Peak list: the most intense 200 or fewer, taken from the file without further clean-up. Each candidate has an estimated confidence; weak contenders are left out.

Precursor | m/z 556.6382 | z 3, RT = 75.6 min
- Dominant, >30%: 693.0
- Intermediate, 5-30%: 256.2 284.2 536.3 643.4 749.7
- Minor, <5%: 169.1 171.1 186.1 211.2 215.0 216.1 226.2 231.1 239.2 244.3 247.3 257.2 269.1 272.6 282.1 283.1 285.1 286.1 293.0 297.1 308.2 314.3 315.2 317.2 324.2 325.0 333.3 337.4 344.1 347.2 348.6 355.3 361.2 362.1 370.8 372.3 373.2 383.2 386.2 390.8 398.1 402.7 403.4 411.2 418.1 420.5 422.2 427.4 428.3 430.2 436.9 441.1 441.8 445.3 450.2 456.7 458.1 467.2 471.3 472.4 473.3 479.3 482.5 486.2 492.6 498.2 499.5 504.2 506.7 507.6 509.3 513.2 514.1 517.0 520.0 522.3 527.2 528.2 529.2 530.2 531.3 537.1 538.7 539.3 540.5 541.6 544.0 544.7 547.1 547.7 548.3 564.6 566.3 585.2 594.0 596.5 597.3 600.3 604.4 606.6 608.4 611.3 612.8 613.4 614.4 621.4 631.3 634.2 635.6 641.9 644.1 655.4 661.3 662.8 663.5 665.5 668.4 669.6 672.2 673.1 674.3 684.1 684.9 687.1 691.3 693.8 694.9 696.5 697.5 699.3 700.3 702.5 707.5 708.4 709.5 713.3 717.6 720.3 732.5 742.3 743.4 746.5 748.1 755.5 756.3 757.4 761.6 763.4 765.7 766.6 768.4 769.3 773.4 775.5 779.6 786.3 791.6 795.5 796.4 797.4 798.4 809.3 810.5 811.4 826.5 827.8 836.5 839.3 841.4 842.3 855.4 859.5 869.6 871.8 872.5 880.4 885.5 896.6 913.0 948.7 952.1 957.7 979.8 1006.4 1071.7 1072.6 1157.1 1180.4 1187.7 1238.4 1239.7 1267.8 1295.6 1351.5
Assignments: {"536.3": "y9^2", "594.0": "y10^2 +D", "643.4": "y11^2 +V", "693.0": "y12^2 +V", "749.7": "y13^2 +L", "284.2": "b2 +[+57.0215]-LL", "383.2": "b3 +V", "256.2": "a2"}
Candidate: [+57.0215]-LLVVDPDADERLQK (prob. 0.80)

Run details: The specimen is from Canis lupus familiaris. Sample conditions: strain: MDCK; material: extracellular vesicles from conditioned medium; medium: MEM with 5% exosome-depleted FBS; extract: ultracentrifugation pellet, tryptic digest. Protease used: trypsin. MS/MS acquired on LTQ Orbitrap Elite. Fragment m/z values are accurate only to about 0.5.